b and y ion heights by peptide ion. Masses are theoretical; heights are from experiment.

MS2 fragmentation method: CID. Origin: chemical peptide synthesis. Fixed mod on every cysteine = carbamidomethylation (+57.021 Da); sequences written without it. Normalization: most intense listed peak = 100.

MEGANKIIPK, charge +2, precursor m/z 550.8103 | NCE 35
244.166 5 y2
261.090 18 b2
318.112 18 b3
357.250 65 y3
389.149 5 b4
392.258 4 y7++
420.769 40 y8++
429.231 5 b8++
470.334 16 y4
485.290 40 y9++
503.192 11 b5
598.429 7 y5
631.287 18 b6
712.472 11 y6
744.371 100 b7
783.509 4 y7
840.530 35 y8
954.508 5 b9
969.573 9 y9

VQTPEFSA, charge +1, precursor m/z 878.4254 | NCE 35
324.155 3 y3
329.182 1 b3
550.251 100 y5
555.277 4 b5
651.298 56 y6
702.346 28 b6
779.357 1 y7
789.378 25 b7

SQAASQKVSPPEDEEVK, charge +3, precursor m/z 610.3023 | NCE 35
216.098 10 b2
246.181 2 y2
287.135 5 b3
358.172 2 b4
400.717 3 b8++
444.233 10 b9++
445.204 1 b5
471.724 62 y8++
492.759 5 b10++
504.266 1 y4
515.240 14 y9++
573.263 1 b6
628.822 1 y11++
692.851 3 y12++
701.358 2 b7
736.367 16 y13++
771.886 27 y14++
792.363 3 b15++
800.426 23 b8
807.404 100 y15++
841.897 1 b16++
845.389 10 y7
887.458 22 b9
942.441 19 y8
1029.474 6 y9